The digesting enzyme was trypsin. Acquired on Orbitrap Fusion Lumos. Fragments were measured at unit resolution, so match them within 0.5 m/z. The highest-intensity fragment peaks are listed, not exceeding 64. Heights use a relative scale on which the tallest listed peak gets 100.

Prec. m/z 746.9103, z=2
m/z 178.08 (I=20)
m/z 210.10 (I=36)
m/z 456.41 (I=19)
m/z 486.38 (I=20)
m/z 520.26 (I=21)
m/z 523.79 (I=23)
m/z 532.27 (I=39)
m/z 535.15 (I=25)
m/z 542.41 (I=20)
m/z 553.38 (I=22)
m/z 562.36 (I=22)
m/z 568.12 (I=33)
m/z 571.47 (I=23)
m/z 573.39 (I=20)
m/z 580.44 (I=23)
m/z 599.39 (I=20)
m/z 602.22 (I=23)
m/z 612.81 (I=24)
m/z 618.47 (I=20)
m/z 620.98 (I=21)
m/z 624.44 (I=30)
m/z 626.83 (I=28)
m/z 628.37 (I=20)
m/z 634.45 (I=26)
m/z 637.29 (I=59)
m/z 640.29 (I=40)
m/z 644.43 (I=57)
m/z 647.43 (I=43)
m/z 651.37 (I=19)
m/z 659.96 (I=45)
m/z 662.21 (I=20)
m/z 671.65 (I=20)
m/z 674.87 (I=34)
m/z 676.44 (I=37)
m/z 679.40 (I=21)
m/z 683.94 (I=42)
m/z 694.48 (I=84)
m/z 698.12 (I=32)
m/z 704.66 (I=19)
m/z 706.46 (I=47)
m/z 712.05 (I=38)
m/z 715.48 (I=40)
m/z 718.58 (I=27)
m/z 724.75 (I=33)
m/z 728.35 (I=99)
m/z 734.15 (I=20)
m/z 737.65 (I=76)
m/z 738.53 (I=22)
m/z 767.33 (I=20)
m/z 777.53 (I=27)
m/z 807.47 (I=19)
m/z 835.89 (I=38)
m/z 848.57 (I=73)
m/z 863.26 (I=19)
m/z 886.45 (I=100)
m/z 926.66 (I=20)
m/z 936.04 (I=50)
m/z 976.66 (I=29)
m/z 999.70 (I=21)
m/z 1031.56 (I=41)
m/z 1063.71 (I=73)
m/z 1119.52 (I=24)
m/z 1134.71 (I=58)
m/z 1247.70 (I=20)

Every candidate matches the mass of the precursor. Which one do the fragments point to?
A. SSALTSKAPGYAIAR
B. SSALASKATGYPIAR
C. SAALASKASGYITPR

SSALASKATGYPIAR (B). Matching b and y ions: 8 for A, 12 for B and 3 for C.

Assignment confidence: 99%
Marked peaks:
| m/z | ion |
|---|---|
| 456.41 | y4 |
| 676.44 | y6 |
| 777.53 | y7 |
| 848.57 | y8 |
| 976.66 | y9 |
| 1063.71 | y10 |
| 1134.71 | y11 |
| 628.37 | b7-17 |
| 568.12 | y11(2+) or b12(2+) |
| 624.44 | y12(2+) or b13(2+) |
| 659.96 | y13(2+) or b14(2+) |
| 1247.70 | y12 or b13 |
| 737.65 | parent-18(2+) |